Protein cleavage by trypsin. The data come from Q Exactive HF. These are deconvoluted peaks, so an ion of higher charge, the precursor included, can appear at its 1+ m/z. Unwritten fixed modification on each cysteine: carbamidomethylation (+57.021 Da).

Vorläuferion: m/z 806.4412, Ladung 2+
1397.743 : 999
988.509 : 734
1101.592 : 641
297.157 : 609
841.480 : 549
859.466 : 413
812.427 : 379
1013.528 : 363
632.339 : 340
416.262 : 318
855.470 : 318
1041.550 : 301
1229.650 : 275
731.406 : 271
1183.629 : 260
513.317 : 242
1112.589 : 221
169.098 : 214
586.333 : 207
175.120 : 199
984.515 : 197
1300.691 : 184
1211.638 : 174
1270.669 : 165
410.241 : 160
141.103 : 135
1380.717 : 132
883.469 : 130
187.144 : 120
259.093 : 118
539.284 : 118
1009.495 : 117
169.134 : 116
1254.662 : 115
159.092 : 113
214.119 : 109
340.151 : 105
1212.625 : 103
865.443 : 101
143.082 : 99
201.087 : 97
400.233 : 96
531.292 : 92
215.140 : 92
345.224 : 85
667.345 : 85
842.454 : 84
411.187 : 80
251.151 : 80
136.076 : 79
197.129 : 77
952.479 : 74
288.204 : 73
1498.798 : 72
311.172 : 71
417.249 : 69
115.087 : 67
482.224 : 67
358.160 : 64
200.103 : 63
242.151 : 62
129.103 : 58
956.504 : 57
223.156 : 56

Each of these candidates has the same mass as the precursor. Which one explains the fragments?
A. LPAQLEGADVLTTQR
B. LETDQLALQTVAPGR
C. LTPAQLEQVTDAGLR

C.

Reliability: 0.99
Matched peaks: 1397.743 [y13]; 988.509 [y9]; 1101.592 [y10]; 297.157 [PAQ internal]; 859.466 [y8]; 632.339 [y6]; 416.262 [y4]; 1229.650 [y11]; 731.406 [y7]; 169.098 [PA internal]; 175.120 [y1]; 1300.691 [y12]; 1211.638 [y11-H2O]; 410.241 [PAQL internal]; 141.103 [PA-CO internal]; 1380.717 [y13-NH3]; 187.144 [a2]; 539.284 [PAQLE internal]; 1212.625 [y11-NH3]; 531.292 [y5]; 215.140 [b2]; 345.224 [y3]; 667.345 [PAQLEQ internal]; 197.129 [b2-H2O]; 288.204 [y2]; 1498.798 [y14]; 200.103 [AQ internal]; 242.151 [QL internal]